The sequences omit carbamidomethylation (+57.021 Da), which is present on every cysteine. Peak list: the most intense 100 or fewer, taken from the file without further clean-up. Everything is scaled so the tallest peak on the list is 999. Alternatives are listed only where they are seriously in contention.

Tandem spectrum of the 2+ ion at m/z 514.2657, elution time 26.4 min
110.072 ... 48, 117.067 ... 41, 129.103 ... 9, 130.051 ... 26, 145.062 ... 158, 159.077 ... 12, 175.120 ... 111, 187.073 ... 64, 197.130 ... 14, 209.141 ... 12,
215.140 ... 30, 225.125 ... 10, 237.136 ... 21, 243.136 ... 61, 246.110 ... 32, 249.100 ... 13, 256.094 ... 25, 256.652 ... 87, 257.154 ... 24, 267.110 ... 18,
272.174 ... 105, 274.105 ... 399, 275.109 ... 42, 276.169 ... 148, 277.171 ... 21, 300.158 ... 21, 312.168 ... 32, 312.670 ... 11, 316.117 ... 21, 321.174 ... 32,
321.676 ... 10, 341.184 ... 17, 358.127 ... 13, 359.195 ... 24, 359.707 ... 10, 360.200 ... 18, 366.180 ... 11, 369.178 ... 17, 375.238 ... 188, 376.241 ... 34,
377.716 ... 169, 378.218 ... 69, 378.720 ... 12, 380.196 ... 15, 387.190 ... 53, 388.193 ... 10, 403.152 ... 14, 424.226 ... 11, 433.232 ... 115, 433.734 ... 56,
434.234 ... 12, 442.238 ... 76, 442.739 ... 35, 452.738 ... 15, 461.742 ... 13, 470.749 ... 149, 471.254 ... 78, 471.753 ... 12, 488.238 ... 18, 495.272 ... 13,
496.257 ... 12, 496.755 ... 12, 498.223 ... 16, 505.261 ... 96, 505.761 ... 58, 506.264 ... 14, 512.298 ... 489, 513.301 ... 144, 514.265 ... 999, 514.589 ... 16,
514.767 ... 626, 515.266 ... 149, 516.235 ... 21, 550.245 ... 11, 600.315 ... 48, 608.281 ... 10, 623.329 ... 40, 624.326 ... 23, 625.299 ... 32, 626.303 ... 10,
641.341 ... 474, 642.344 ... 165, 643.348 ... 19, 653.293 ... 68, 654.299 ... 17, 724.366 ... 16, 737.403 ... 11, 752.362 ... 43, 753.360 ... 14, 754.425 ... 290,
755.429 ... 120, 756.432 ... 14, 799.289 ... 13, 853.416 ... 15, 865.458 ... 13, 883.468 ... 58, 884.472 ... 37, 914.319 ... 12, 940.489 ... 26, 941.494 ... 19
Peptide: SGELEHVTR
ID confidence: confident, 99%
Mods: none
Elemental formula: C42H70N14O16
Monoisotopic mass: 1026.5094 Da
Intensity explained: 94%
Bond coverage: 8 of 8
Neutral mass: 1026.517 Da
Order not fixed by the main ion series: none
Peak annotations:
precursor++ 514.265
precursor++ M+1 514.767
y4 512.298
y5 641.341
b3 274.105
y6 754.425
y3 375.238
y6++ 377.716
y5 M+1 642.344
b2 145.062
y8++ 470.749
precursor++ M+2 515.266
y2 276.169
y4 M+1 513.301
y6 M+1 755.429
y7-H2O++ 433.232
y1 175.120
precursor-H2O++ 505.261
y4++ 256.652
y8++ M+1 471.254
y7++ 442.238
y6++ M+1 378.218
b6 653.293
internal GE 187.073
internal EL 243.136
precursor-H2O++ M+1 505.761
y7 883.468
y7-H2O++ M+1 433.734
b4 387.190
Imm-H 110.072
b7 752.362
b3 M+1 275.109
a2 117.067
y5-H2O 623.329
y7 M+1 884.472
y7++ M+1 442.739
y3 M+1 376.241
a6 625.299
a3 246.110
y5-H2O++ 312.168
y5++ 321.174
internal EL-CO 215.140
y8 940.489
b3-H2O 256.094
a4 359.195
y4++ M+1 257.154
internal GEL 300.158
b5 516.235
internal HV 237.136
y2 M+1 277.171
y8 M+1 941.494
y5 M+2 643.348
a5 488.238
internal EH 267.110
b6 M+1 654.299
b4-H2O 369.178
a7 724.366
b5-H2O 498.223
b8 853.416
internal LEH 380.196
b7 M+1 753.360
precursor-H2O++ M+2 506.264
y6 M+2 756.432
y8-H2O++ 461.742
y4-NH3 495.272
y7-H2O 865.458
internal EH-H2O 249.100
y6++ M+2 378.720
internal GE-CO 159.077
y7-H2O++ M+2 434.234
y8++ M+2 471.753
internal HV-CO 209.141
internal EHV 366.180
y6-NH3 737.403
y5-H2O++ M+1 312.670
y5++ M+1 321.676
b4 M+1 388.193
internal EL-H2O 225.125
a6 M+1 626.303

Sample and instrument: The sample material stems from Homo sapiens. The data were collected using HCD fragmentation.